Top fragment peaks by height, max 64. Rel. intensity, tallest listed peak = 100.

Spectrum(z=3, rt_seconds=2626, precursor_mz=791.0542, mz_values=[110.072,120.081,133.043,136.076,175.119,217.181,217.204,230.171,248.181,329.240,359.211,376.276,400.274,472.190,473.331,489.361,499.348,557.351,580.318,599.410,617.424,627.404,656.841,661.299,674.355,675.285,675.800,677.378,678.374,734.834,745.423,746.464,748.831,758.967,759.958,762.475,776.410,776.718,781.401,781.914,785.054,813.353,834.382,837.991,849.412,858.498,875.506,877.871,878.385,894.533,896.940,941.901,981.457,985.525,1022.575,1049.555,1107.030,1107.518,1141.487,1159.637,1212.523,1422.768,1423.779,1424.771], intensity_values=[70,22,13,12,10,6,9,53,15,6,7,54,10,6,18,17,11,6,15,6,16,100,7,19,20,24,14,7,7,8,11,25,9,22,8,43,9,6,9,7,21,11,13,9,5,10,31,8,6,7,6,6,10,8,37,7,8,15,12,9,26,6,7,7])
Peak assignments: 110.072 (imm. H) | 376.276 (y1) | 230.171 (intact tag) | 1022.575 (y6) | 875.506 (y5) | 1212.523 (b8) | 746.464 (y4) | 675.285 (b9++) | 120.081 (imm. F) | 785.054 (p-H2O+++) | 674.355 (b4) | 489.361 (y2) | 617.424 (y3) | 580.318 (y7++) | 834.382 (b5) | 133.043 (imm. C(cam)) | 1141.487 (b7) | 813.353 (b11++) | 981.457 (b6) | 748.831 (b10++) | 1159.637 (y7) | 877.871 (b12++) | 359.211 (b1) | 599.410 (y3-H2O) | 941.901 (b13++) | 849.412 (y11++)
Top candidate: (tmt)-ETVDC(cam)FC(cam)AHFEEQLK(tmt)
Assignment confidence: high, 99%
Molecular formula: C98[13C]8H161N23[15N]2O32S2 | Monoisotopic mass: 2370.1390 Da | Explained intensity: 53% | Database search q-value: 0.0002 | Order not fixed by the main ion series: T2-D4

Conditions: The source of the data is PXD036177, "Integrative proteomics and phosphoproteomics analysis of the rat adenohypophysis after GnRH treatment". The origin of the sample is Rattus norvegicus. Experimental condition: material: adenohypophysis; multiplexed conditions: negative control and GnRH (gonadorelin) treated. Digestion enzyme: trypsin. The instrument was Q Exactive HF, and the fragmentation method was HCD.